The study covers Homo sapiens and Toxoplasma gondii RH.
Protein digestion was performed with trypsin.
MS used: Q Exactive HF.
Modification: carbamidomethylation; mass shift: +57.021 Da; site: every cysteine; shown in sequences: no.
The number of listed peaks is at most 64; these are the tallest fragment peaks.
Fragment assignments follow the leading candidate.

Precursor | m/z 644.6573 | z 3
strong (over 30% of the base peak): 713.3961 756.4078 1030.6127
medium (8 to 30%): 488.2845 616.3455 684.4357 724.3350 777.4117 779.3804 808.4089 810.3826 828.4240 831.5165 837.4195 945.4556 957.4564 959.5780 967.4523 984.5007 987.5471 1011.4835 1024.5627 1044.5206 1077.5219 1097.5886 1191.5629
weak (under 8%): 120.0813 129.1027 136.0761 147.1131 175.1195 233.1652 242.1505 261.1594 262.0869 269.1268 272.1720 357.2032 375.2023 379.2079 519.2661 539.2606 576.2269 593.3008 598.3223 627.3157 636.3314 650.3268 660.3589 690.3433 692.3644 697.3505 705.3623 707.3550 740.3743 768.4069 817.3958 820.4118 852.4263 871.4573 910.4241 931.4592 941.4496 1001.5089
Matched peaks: {"713.3961": "y6", "828.4240": "b8", "1191.5629": "y10", "957.4564": "y8", "616.3455": "y5", "488.2845": "y4", "779.3804": "y14 2+", "627.3157": "b6-NH3", "120.0813": "imm(F)", "175.1195": "y1", "576.2269": "internal-PSFED", "357.2032": "y6 2+", "598.3223": "y5-H2O", "233.1652": "a2", "375.2023": "b3", "261.1594": "b2"}
Likeliest peptide: FINPATPSFEDPQALER
Confidence: near certain
PTMs: none
Molecular formula: C87H130N22O28
Monoisotopic mass: 1930.9425 Da
Precursor mass error: +3.9 ppm
Explained intensity: 35%
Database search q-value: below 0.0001
Source protein: Eukaryotic translation initiation factor 3 subunit L (BN1205_020700, B9PFX5)
Measured neutral mass: 1930.950 Da
Residues the ladder does not order: F1-I2, P4-P7, E10-D11, A14-E16